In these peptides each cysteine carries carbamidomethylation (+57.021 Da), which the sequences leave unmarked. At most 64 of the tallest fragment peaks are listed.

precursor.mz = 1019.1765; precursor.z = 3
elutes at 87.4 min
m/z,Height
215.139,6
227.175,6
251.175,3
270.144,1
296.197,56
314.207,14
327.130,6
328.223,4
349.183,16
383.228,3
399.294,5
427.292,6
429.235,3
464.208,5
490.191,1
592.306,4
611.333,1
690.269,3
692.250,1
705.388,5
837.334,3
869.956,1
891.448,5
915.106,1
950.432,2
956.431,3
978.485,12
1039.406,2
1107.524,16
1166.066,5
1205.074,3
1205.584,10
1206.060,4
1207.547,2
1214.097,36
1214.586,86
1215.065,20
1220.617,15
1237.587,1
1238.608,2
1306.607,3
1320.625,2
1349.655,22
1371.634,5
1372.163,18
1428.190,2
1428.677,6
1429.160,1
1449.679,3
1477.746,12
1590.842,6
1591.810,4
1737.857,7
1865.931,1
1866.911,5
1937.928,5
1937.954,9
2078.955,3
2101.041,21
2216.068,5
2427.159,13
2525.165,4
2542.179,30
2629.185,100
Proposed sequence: VTILSDPNDYAEFLKELESGEIKDSSR
ID confidence: 99%
Close rivals: -
PTMs: none | Elemental formula: C133H211N33O49 | Precursor mass error: +1.4 ppm | Backbone bonds with an ion: 20 of 26 | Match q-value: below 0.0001 | Protein: MGS-like domain-containing protein (SMACR_05730, A0A8S8ZBR0) | Position in protein: 143-169 | Taxon: Sordaria macrospora | Order taken from the database: V1-T2, P7-N8, E12-F13, G20-E21, S25-R27
Ion assignments:
2629.185	y23
296.197	b3-H2O
1214.097	y21(2+)
2542.179	y22
1349.655	y12
2101.041	y18
1107.524	y10
349.183	y3
1220.617	y11
314.207	b3
2427.159	y21
978.485	y9
1477.746	y13
1205.584	y21-NH3(2+)
1937.954	y17
227.175	int(IL)
215.139	int(TI)
327.130	int(DPN)
427.292	b4
1590.842	y14
399.294	a4
891.448	y8
2216.068	y19
705.388	y6
1866.911	y16
464.208	y4
1371.634	y24(2+)
592.306	y5
2525.165	y22-NH3
328.223	int(TIL)
429.235	int(ILSD)
1306.607	y23-NH3(2+)
1205.074	y21-H2O(2+)
690.269	int(PNDYAE)
1428.190	y25(2+)
611.333	b6-H2O
490.191	int(PNDY)

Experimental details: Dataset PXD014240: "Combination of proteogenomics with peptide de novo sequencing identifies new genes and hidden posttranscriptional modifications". Taxon: Sordaria macrospora. Sample details: strain: R19027 (wild type); genotype: wild type; genome: PRJNA391581; material: mycelium; time: 7 days; medium: BMM liquid medium; method: trypsin digestion, pH 8. Enzyme used for proteolysis: trypsin.